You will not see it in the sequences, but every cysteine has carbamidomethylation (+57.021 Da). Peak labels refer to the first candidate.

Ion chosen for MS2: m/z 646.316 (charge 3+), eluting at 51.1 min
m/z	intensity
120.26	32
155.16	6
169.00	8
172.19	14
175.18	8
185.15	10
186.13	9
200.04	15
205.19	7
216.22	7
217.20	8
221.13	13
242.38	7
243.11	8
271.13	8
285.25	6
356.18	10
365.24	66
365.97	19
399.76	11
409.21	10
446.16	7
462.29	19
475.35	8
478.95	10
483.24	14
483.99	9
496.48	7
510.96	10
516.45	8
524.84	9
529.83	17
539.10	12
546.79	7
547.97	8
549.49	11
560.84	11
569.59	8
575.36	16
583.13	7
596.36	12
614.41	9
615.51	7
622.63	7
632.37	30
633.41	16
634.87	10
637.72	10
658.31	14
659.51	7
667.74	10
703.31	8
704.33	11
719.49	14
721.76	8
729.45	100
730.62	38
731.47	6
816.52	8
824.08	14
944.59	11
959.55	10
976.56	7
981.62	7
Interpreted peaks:
| m/z | ion |
|---|---|
| 120.26 | imm(F) |
| 175.18 | y1 |
| 356.18 | b3-H2O |
| 365.24 | y7²⁺ |
| 462.29 | y4 |
| 483.24 | a4 |
| 546.79 | y11²⁺ |
| 575.36 | y5 |
| 614.41 | y6-H2O |
| 632.37 | y6 |
| 633.41 | y6 M+1 |
| 658.31 | b5 |
| 659.51 | b5 M+1 |
| 729.45 | y7 |
| 730.62 | y7 M+1 |
| 816.52 | y8 |
| 944.59 | y10 |
Match: MNQHFSTFGASPGLTVSR (99%)
Modifications: none; Formula: C84H129N25O26S; Intensity explained: 47%; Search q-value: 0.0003; Measured neutral mass: 1935.926 Da; Order taken from the database: M1-F5, S6-T7, G9-A10, T15-S17

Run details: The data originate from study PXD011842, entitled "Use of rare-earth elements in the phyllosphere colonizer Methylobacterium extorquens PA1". The specimen is from Methylorubrum extorquens PA1. Experimental condition: strain: PA1; material: bacterial cells. The digestion used trypsin. Instrument and fragmentation method: Orbitrap Fusion, HCD. Fragment m/z values are accurate only to about 0.5.